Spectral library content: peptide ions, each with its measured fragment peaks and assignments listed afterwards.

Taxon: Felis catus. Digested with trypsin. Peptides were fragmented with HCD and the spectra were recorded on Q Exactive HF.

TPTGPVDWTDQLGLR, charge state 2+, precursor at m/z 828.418
[115.087,18]
[120.081,45]
[126.055,15]
[127.087,14]
[129.103,29]
[130.087,12]
[136.076,100]
[141.102,26]
[147.113,22]
[155.082,23]
[159.076,21]
[169.097,36]
[169.134,54]
[171.077,15]
[171.113,36] "a2"
[175.119,48] "y1"
[185.092,17]
[185.129,14]
[187.071,12]
[195.112,24]
[197.128,37]
[199.108,22] "b2"
[201.124,26]
[203.067,14]
[213.087,15]
[226.119,41]
[235.108,16]
[238.120,12]
[241.082,38]
[244.093,20]
[244.166,15]
[252.135,13]
[264.135,14]
[268.167,20]
[270.145,23]
[282.146,13] "b3-H2O"
[288.203,46] "y2"
[294.181,19]
[296.159,17]
[297.158,16]
[298.139,55]
[301.188,15]
[316.150,22]
[356.109,32]
[365.218,14]
[374.119,14]
[521.273,12]
[586.367,15] "y5"
[734.379,13]
[739.901,13]
[758.375,13]
[759.380,15]
[775.423,12]
[802.438,12] "y7"
[873.476,12]
[920.447,23]
[984.454,12]
[988.519,16] "y8"
[1035.475,28]
[1103.546,23] "y9"
[1146.506,14]
[1163.532,12]
[1356.678,12] "y12"
[1457.718,15] "y13"
Confidence: 99%

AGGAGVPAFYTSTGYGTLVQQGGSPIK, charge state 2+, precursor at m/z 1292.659
[183.113,15]
[183.150,13]
[186.088,15] "b3"
[204.087,18]
[212.104,14]
[228.135,15] "AGV internal"
[234.145,17]
[240.135,39]
[243.109,20] "QGG internal"
[254.150,13] "GVP internal"
[256.130,13]
[257.125,21] "b4"
[267.149,23]
[269.124,20]
[283.143,13]
[283.178,17]
[286.151,32] "a5"
[295.144,15]
[303.102,20]
[311.171,52]
[314.146,59] "b5"
[314.183,22]
[316.166,47] "PAF internal"
[332.163,14]
[342.178,13]
[346.178,15]
[357.251,27] "y3"
[368.193,35]
[385.220,81] "a6"
[395.202,20] "b6-H2O"
[413.216,32] "b6"
[451.233,20]
[457.278,24]
[475.148,32]
[479.229,24] "PAFY internal"
[558.328,30] "y6"
[562.268,14]
[574.321,14]
[580.276,13] "PAFYT internal"
[624.300,21]
[653.326,13]
[686.386,17] "y7"
[742.407,13]
[797.420,25] "y8-NH3"
[800.403,19]
[814.447,26] "y8"
[913.515,31] "y9"
[935.490,13]
[1026.593,15] "y10"
[1184.669,41] "y12"
[1210.547,91]
[1274.624,100]
[1347.714,20] "y13"
[1404.747,42] "y14"
[1505.793,27] "y15"
[1563.748,18]
[1585.756,16]
[1592.839,41] "y16"
[1593.820,14]
[1693.863,40] "y17"
[1856.935,27] "y18"
[2004.011,15] "y19"
[2155.093,12] "y21-NH3"
[2172.111,62] "y21"
Confidence: 99%

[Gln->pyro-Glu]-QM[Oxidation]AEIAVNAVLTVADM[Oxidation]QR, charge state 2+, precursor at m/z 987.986
[156.121,11]
[171.653,10]
[173.129,16]
[175.119,10] "y1"
[200.099,11]
[201.087,47] "AE internal"
[259.075,24] "b2"
[303.367,34]
[330.113,75] "b3"
[356.189,10]
[386.212,16] "y3-CH4SO"
[450.211,16] "y3"
[459.155,100] "b4"
[496.555,14]
[544.243,15] "a5"
[572.242,52] "b5"
[643.273,23] "b6"
[666.231,11]
[836.399,18] "y7"
[927.419,17] "b9"
[949.476,15] "y8"
[1169.614,24]
[1340.709,17]
Confidence: 99%

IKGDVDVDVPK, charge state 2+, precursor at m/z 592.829
[84.045,2]
[84.081,21] "imm K-NH3"
[86.097,16] "imm L/I"
[101.108,2] "imm K"
[102.055,2]
[110.072,11]
[120.081,3]
[129.102,100] "y1-H2O"
[130.087,3] "y1-NH3"
[131.081,2]
[136.075,3]
[147.113,9] "y1"
[157.134,2]
[159.077,4]
[175.120,5]
[197.165,2]
[207.112,3]
[212.103,2]
[215.103,2]
[223.156,2]
[225.160,2] "b2-NH3"
[226.155,9] "y2-H2O"
[228.098,2]
[232.140,2]
[240.097,2]
[242.186,4] "b2"
[244.166,39] "y2"
[251.151,2]
[272.123,3] "GDV internal"
[280.140,5]
[301.151,2] "KGD internal"
[330.131,3] "DVD internal"
[343.234,8] "y3"
[387.152,7] "GDVD internal"
[400.219,1] "KGDV internal"
[414.235,2] "b4"
[429.196,3] "DVDV internal"
[458.265,2] "y4"
[486.218,4]
[515.246,2]
[527.774,2] "y10-NH3^2"
[536.289,8] "y10^2"
[557.330,2] "y5"
[583.235,2]
[601.246,8]
[614.312,2]
[700.310,4]
[729.337,4]
[771.417,2]
[790.387,2]
[791.396,3]
[792.412,6]
[828.411,4]
[842.428,2] "b8"
[904.474,3]
[943.474,10] "y9"
Confidence: 99%